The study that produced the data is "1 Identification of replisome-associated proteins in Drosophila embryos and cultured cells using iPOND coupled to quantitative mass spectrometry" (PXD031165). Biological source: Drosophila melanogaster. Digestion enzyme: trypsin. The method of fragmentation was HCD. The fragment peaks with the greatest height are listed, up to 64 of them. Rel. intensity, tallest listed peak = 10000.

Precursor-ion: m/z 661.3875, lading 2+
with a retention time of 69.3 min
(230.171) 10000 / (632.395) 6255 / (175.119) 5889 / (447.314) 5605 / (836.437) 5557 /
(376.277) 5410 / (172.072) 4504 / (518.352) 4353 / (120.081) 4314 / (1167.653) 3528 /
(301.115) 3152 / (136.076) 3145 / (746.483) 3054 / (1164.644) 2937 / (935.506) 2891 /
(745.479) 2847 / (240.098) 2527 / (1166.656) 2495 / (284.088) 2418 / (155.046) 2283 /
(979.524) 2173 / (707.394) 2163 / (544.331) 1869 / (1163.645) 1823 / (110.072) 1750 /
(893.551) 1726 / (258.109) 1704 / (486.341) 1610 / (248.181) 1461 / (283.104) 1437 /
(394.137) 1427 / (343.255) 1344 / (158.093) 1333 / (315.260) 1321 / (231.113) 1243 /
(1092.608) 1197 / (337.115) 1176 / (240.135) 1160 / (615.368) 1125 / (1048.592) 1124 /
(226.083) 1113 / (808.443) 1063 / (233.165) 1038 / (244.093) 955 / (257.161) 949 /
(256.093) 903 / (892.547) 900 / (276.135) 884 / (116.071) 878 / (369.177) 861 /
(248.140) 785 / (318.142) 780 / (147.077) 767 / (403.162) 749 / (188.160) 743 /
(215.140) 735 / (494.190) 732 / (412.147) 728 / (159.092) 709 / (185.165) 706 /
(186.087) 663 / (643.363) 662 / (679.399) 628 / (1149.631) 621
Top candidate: [TMT6plex]-LSNYEVLVR - 0.99
Chemical formula: C57[13C]4H101N14[15N]O17; Theoretical neutral mass: 1320.7604 Da; Mass error: +0.0 ppm; Intensity explained: 33%; Bonds covered: 7 of 8; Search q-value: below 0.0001; Measured neutral mass: 1320.760 Da; Residues the ladder does not order: S2-N3
Annotation: y1 at 175.12, y4 at 486.34, y8 at 979.52, b1 at 343.26, b3 at 544.33, b4 at 707.39, b5 at 836.44, b6 at 935.51, b7 at 1048.59, y1-NH3 at 158.09, y2-NH3 at 257.16, a1 at 315.26, a4 at 679.40, a5 at 808.44, internal SNYE at 494.19, imm Y at 136.08, whole tag at 230.17